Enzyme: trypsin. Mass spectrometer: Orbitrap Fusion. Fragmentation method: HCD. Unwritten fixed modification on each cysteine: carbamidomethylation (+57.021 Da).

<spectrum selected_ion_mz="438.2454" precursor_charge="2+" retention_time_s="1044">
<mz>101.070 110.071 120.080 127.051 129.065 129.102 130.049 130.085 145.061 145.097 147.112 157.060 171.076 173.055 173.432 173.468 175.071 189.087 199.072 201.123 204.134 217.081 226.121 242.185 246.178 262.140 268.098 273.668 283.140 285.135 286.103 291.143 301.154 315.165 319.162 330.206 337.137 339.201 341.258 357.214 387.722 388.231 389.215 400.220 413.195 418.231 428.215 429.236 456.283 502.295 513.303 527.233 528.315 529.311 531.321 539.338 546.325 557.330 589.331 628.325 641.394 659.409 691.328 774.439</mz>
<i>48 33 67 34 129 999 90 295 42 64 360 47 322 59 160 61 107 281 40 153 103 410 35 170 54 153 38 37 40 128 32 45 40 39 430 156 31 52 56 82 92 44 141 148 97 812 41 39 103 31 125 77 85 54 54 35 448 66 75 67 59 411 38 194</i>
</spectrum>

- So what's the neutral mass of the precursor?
  Taking the proton mass 1.00728 off the m/z and then multiplying by 2 gives 874.476 Da.

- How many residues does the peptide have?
  Residue count: 8.

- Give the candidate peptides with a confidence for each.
  TDLKVGDK - secure

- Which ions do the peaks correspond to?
  * 129.102 = y1-H2O
* 418.231 = y4
* 546.325 = y5
* 319.162 = y3
* 659.409 = y6
* 217.081 = b2
* 147.112 = y1
* 130.085 = y1-NH3
* 189.087 = a2
* 774.439 = y7
* 242.185 = int. LK
* 330.206 = y6 2+
* 262.140 = y2
* 400.220 = y4-H2O
* 456.283 = int. DLKV
* 387.722 = y7 2+
* 528.315 = y5-H2O
* 357.214 = int. DLK
* 557.330 = b5
* 641.394 = y6-H2O
* 173.055 = int. GD
* 145.061 = int. GD-CO
* 301.154 = y3-H2O
* 199.072 = b2-H2O
* 429.236 = prec-H2O 2+
* 273.668 = y5 2+